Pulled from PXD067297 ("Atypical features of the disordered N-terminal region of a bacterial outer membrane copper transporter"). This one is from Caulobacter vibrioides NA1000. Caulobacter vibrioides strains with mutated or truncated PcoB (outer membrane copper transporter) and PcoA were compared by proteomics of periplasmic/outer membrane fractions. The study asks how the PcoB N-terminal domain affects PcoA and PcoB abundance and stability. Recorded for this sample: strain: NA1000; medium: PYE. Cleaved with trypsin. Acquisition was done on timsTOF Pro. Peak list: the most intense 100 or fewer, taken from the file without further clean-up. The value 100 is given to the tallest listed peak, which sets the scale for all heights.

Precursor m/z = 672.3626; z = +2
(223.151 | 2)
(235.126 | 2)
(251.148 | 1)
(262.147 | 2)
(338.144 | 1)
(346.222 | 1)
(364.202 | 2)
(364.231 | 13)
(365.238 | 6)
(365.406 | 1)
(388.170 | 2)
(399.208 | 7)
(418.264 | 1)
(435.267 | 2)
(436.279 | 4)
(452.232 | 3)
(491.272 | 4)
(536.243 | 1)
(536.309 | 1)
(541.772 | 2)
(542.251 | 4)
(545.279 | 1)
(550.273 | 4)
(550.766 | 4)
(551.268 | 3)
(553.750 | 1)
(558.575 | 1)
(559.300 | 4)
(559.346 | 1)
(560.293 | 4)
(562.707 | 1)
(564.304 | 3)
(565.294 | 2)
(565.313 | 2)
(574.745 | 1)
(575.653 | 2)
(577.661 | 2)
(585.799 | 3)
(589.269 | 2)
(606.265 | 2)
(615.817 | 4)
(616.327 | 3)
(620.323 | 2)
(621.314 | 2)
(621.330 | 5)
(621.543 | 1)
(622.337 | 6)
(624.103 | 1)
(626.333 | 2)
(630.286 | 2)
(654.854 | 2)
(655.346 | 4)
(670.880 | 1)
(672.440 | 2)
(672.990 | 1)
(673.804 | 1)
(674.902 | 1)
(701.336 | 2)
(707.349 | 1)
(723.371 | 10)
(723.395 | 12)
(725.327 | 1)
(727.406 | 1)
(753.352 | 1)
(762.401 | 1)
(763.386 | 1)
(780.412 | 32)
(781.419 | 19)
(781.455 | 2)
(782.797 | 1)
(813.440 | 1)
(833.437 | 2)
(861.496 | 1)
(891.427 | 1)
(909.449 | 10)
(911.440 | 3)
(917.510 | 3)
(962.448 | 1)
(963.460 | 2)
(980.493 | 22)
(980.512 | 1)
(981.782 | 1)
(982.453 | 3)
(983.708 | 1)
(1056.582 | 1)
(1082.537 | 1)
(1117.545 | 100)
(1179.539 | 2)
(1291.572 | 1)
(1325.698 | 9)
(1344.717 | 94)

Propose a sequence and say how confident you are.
{"LLHAEGPNLHSR": "99%"}

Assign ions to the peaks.
251.148 internal LH; 262.147 y2; 338.144 internal HAE; 346.222 b3-H2O; 364.231 b3; 365.238 b3 13C; 399.208 y3; 435.267 b4; 550.273 y10-H2O++; 550.766 y10-NH3++; 551.268 y10-NH3++ 13C; 564.304 b5; 565.313 b5 13C; 615.817 y11++; 621.330 b6; 626.333 y5; 723.395 y6; 762.401 y7-H2O; 763.386 y7-NH3; 780.412 y7; 781.419 y7 13C; 891.427 y8-H2O; 909.449 y8; 963.460 y9-NH3; 980.493 y9; 1117.545 y10

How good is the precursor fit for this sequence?
Calculation gives m/z 672.3626, hence an error of 0.0 ppm.

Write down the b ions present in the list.
b3, b4, b5 and b6.